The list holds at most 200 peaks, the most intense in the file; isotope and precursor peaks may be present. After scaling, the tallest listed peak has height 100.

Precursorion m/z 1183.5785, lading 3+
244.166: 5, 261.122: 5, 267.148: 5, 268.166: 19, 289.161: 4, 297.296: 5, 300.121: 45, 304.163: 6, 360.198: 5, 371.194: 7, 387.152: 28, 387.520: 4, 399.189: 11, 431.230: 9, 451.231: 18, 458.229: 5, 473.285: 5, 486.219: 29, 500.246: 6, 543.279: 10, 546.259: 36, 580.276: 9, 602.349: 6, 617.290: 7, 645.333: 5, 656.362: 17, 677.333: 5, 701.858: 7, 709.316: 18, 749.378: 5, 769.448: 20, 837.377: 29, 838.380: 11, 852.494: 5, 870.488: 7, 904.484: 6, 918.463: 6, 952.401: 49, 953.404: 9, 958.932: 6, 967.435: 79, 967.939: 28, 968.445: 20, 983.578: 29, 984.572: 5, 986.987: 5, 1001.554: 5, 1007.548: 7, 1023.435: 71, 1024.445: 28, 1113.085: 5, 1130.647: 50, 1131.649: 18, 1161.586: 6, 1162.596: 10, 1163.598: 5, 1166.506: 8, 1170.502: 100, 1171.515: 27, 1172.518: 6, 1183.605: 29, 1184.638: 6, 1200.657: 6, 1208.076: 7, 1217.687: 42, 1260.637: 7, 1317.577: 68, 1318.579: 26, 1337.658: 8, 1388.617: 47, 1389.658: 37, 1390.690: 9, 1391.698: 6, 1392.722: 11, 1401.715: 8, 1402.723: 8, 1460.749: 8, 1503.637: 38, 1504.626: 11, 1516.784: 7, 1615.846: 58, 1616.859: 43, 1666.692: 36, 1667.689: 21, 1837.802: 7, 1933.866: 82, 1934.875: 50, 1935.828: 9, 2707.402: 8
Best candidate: LLKGEDITLFSPSDVPGLYDAFFADQEEFER (99%)
Mods: none
Theoretical neutral mass: 3547.7035 Da
Precursor error: +2.9 ppm
Share of listed intensity explained: 79%
Backbone bonds with an ion: 20 of 30
Source protein: Ribonucleoside-diphosphate reductase 1 subunit alpha (nrdA, P00452)
Location: 347-377
Taxon: Escherichia coli
Observed mass: 3547.714 Da
Labelled peaks: 268.166 -> int. PGL, 300.121 -> int. PSD, 304.163 -> y2, 387.152 -> int. QEE, 399.189 -> int. PSDV, 431.230 -> int. PGLY, 451.231 -> y3, 546.259 -> int. PGLYD, 580.276 -> y4, 617.290 -> int. PGLYDA, 656.362 -> b6, 709.316 -> y5, 769.448 -> b7, 837.377 -> y6, 838.380 -> y6 13C, 852.494 -> b8-H2O, 870.488 -> b8, 952.401 -> y7, 953.404 -> y7 13C, 958.932 -> y16-NH3^2, 967.435 -> y16^2, 967.939 -> y16^2 13C, 968.445 -> y16^2 13C2, 983.578 -> b9, 1023.435 -> y8, 1024.445 -> y8 13C, 1130.647 -> b10, 1131.649 -> b10 13C, 1166.506 -> y20^2, 1170.502 -> y9, 1171.515 -> y9 13C, 1172.518 -> y9 13C2, 1200.657 -> b11-NH3, 1217.687 -> b11, 1317.577 -> y10, 1318.579 -> y10 13C, 1388.617 -> y11, 1503.637 -> y12, 1516.784 -> b14, 1615.846 -> b15, 1616.859 -> b15 13C, 1666.692 -> y13, 1667.689 -> y13 13C, 1933.866 -> y16, 1934.875 -> y16 13C

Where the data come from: Sample origin: Escherichia coli. Benchmark for protein-based stable isotope probing (Protein-SIP) algorithms. Escherichia coli was grown to near-complete labeling on M9 glucose in which 1% or 10% of the glucose was single-carbon (13C2) or fully labeled (13C1-6) 13C glucose, in triplicate cultures. Labeled cells were then mixed with unlabeled cells at fixed ratios (50% to 99% unlabeled) to test quantification of partial labeling. Experimental condition: strain: K-12; material: cell pellet; medium: M9 minimal medium with glucose. The proteins were cleaved with trypsin. Instrument: Q Exactive Plus, HCD.